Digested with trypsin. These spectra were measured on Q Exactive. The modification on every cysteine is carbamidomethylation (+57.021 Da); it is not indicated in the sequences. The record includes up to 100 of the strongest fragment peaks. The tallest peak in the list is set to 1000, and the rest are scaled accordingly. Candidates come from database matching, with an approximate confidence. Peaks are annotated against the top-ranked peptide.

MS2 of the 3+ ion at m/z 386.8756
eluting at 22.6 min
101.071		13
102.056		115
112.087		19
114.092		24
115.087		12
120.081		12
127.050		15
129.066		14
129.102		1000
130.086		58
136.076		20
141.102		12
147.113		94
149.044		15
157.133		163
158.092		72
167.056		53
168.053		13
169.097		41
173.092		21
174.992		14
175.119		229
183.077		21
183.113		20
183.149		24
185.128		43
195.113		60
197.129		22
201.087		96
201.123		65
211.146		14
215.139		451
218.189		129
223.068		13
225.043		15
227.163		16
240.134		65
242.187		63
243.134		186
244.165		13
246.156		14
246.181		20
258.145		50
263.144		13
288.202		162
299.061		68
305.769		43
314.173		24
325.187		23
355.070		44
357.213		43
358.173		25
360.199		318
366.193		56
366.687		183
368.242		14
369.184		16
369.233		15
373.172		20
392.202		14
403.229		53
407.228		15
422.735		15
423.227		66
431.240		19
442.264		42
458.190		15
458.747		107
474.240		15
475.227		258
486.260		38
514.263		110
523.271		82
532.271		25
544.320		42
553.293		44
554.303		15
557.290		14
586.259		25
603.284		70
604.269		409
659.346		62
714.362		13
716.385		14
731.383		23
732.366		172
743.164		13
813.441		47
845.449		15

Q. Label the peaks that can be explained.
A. 215.139 is a_2, 604.269 is y_6, 360.199 is y_4, 475.227 is y_5, 175.119 is y_1, 243.134 is b_2, 366.687 is y_7(2+), 732.366 is y_7, 157.133 is AL-CO internal, 102.056 is E immonium, 514.263 is y_10-H2O(2+), 458.747 is y_9(2+), 201.087 is EA internal, 523.271 is y_10(2+), 158.092 is y_1-NH3, 423.227 is y_8(2+), 240.134 is KE-H2O internal, 242.187 is LK internal, 258.145 is KE internal, 185.128 is AL internal, 442.264 is EALK internal, 486.260 is LKEN[Deamidated] internal, 358.173 is y_7-NH3(2+), 586.259 is y_6-H2O, 314.173 is b_3, 173.092 is EA-CO internal, 183.077 is EA-H2O internal, 373.172 is KEN[Deamidated] internal, 112.087 is R-NH3 immonium, 845.449 is y_8, 129.066 is GA internal, 246.156 is y_2, 101.071 is GA-CO internal, 714.362 is y_7-H2O

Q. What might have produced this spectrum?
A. LEALKEN[Deamidated]GGAR (0.99)